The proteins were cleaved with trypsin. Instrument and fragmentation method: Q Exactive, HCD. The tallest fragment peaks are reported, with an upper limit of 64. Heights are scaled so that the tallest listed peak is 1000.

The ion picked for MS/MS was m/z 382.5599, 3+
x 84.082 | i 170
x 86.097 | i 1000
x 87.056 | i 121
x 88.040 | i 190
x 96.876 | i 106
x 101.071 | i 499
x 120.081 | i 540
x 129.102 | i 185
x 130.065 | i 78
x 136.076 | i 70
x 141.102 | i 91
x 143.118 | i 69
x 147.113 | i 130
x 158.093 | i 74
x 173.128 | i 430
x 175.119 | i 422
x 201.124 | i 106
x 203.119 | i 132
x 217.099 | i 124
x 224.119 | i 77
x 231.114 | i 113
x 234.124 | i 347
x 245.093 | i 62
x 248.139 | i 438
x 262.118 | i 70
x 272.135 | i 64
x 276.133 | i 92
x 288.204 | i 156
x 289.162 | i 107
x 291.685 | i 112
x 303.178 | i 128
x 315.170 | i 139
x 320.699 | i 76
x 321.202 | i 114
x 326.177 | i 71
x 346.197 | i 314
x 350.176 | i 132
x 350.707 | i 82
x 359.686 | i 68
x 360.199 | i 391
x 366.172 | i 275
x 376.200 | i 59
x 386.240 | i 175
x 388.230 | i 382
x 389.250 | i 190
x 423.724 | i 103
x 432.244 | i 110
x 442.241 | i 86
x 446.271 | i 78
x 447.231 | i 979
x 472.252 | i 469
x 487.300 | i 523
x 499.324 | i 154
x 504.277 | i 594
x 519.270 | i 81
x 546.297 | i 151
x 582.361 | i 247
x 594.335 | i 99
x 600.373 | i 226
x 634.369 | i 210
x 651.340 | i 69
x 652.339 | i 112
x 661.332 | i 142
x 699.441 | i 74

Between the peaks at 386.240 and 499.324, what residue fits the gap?
The gap comes to 113.084. The residue that fits is leucine or isoleucine (L/I), residue mass 113.084.

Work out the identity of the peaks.
175.119 = y1 +R, 303.178 = y3 +GA, 360.199 = y4 +G, 447.231 = y5 +S, 224.119 = y5++, 546.297 = y6 +V, 386.240 = b4, 499.324 = b5 +I, 600.373 = b6 +T, 699.441 = b7 +V, 158.093 = y1-NH3, 315.170 = y7-H2O++, 582.361 = b6-H2O, 291.685 = b6-H2O++, 84.082 = Imm-K-NH3, 86.097 = Imm-L/I

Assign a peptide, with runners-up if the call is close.
KGSLITVSGGAR, probability 99%

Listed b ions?
b4, b5, b6 and b7.

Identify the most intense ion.
m/z 86.097, ion Imm-L/I, the immonium ion of leucine or isoleucine.

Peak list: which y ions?
y1, y3, y4, y5 and y6.

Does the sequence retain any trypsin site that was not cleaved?
1, located after K1.